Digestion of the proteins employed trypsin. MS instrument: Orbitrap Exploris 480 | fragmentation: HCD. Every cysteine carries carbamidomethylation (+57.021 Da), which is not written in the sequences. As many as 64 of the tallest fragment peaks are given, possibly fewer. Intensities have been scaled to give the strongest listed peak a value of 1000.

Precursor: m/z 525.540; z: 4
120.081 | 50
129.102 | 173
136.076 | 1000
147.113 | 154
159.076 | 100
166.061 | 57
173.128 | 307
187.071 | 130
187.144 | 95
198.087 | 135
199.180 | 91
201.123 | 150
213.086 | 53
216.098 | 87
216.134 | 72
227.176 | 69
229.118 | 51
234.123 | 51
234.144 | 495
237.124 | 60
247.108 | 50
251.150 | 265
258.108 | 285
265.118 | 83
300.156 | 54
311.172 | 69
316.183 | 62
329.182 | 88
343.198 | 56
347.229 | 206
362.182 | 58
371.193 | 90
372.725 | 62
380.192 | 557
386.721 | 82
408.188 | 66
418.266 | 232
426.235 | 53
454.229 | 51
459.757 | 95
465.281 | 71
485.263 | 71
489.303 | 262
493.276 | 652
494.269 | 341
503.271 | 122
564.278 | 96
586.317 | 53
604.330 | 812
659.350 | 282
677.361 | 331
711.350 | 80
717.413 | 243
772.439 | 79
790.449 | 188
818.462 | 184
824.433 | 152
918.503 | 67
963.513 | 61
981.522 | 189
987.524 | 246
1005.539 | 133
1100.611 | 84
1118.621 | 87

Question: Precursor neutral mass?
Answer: From (m/z − 1.00728) × 4 we get 2098.131 Da.

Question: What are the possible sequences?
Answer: LHEIPSLQSIYTLDAAISK
Estimated probability: 0.99
Alternative assignments: nothing close

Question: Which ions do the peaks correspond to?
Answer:
y1-H2O 129.102
imm Y 136.076
y1 147.113
internal DA-CO 159.076
internal DA 187.071
internal QS-H2O 198.087
y4-NH3²⁺ 201.123
internal QS 216.098
y2-H2O 216.134
internal LD 229.118
y2 234.144
internal YT-CO 237.124
internal YT-H2O 247.108
b2 251.150
internal DAA 258.108
internal YT 265.118
internal LDA 300.156
internal SLQ-H2O 311.172
internal SLQ 329.182
internal AAIS 343.198
y3 347.229
b3-H2O 362.182
internal LDAA 371.193
b3 380.192
b7-H2O²⁺ 386.721
y4 418.266
internal PSLQ 426.235
b8²⁺ 459.757
a4 465.281
y5 489.303
b4 493.276
b9-H2O²⁺ 494.269
b9²⁺ 503.271
y6-H2O 586.317
y6 604.330
b6-H2O 659.350
b6 677.361
y7 717.413
b7-H2O 772.439
b7 790.449
y8 818.462
b8 918.503
y9-H2O 963.513
y9 981.522
b9-H2O 987.524
b9 1005.539
b10-H2O 1100.611
b10 1118.621

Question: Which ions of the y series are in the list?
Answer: y1, y2, y3, y4, y5, y6, y7, y8 and y9.

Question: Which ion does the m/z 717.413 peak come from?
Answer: The signal at m/z 717.413 corresponds to y7, namely the last 7 residues (LDAAISK), charge 1+.